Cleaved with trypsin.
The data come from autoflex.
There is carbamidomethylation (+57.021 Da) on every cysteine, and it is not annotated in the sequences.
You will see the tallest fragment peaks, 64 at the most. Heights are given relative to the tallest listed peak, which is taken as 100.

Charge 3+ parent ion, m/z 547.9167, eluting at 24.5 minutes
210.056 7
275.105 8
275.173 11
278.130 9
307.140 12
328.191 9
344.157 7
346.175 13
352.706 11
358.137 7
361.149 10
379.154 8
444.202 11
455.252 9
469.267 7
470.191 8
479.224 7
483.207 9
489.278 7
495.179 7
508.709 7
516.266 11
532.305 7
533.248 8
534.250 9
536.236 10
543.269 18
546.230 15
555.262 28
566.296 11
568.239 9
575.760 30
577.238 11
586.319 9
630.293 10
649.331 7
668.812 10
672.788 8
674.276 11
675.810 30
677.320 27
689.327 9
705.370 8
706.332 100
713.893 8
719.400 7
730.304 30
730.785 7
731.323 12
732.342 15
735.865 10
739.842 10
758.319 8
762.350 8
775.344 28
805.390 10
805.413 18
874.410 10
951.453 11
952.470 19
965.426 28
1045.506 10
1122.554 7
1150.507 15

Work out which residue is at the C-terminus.
K = lysine.

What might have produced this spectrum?
YQSLGQCVYVHCK
Confidence in the match: 0.99

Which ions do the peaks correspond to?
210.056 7 unassigned
275.105 8 b(2)-17
275.173 11 unassigned
278.130 9 unassigned
307.140 12 y(2)
328.191 9 unassigned
344.157 7 unassigned
346.175 13 unassigned
352.706 11 unassigned
358.137 7 unassigned
361.149 10 b(3)-18
379.154 8 b(3)
444.202 11 y(3)
455.252 9 unassigned
469.267 7 unassigned
470.191 8 unassigned
479.224 7 unassigned
483.207 9 unassigned
489.278 7 unassigned
495.179 7 unassigned
508.709 7 unassigned
516.266 11 unassigned
532.305 7 unassigned
533.248 8 unassigned
534.250 9 unassigned
536.236 10 unassigned
543.269 18 y(4)
546.230 15 unassigned
555.262 28 unassigned
566.296 11 unassigned
568.239 9 unassigned
575.760 30 y(9)^2
577.238 11 unassigned
586.319 9 unassigned
630.293 10 unassigned
649.331 7 a(6)
668.812 10 unassigned
672.788 8 unassigned
674.276 11 unassigned
675.810 30 y(11)^2
677.320 27 b(6)
689.327 9 unassigned
705.370 8 unassigned
706.332 100 y(5)
713.893 8 unassigned
719.400 7 unassigned
730.304 30 unassigned
730.785 7 unassigned
731.323 12 y(12)-17^2
732.342 15 unassigned
735.865 10 unassigned
739.842 10 y(12)^2
758.319 8 unassigned
762.350 8 unassigned
775.344 28 unassigned
805.390 10 y(6)
805.413 18 unassigned
874.410 10 unassigned
951.453 11 unassigned
952.470 19 unassigned
965.426 28 y(7)
1045.506 10 unassigned
1122.554 7 unassigned
1150.507 15 y(9)

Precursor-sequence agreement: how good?
The calculated m/z comes out at 547.9219, for an error of -9.5 ppm.

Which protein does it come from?
Phosphatidylglycerophosphatase and protein-tyrosine phosphatase 1 (PTPMT1, Q8WUK0), residues 121 to 133.

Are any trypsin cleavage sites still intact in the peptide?
Zero.

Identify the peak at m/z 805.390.
m/z 805.390 is assigned as y(6), that is, the last 6 residues (VYVHCK), charge 1+.